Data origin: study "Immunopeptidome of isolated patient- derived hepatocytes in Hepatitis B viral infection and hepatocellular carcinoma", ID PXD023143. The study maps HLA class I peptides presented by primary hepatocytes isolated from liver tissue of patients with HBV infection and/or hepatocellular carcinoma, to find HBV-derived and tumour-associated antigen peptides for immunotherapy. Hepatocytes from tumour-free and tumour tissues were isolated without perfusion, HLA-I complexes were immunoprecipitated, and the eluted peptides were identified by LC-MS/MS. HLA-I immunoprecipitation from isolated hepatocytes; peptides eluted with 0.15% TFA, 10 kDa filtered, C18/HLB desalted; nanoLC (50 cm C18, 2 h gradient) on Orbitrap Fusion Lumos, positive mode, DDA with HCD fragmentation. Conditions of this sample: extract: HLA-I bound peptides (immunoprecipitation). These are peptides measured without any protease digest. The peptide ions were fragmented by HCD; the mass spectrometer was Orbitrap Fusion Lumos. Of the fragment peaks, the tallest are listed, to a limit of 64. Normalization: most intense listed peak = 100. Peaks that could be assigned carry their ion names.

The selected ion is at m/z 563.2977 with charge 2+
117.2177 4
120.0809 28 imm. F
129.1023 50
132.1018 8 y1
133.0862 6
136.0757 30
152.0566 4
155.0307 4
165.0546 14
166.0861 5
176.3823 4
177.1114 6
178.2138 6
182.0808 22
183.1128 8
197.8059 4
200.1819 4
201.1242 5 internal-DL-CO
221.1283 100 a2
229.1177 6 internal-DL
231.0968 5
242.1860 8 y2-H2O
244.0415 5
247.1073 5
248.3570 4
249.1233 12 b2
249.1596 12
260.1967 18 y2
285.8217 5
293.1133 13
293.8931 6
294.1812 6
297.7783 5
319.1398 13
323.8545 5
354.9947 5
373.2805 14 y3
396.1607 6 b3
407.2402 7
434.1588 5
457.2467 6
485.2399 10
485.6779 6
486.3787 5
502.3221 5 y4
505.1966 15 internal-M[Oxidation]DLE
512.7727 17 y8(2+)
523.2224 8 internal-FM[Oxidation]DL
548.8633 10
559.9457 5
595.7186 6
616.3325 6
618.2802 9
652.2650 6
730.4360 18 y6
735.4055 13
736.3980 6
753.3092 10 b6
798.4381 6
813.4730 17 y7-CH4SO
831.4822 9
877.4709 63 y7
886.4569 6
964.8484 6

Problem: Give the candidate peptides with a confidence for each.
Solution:
* TFM[Oxidation]DLELKL	very high, 99%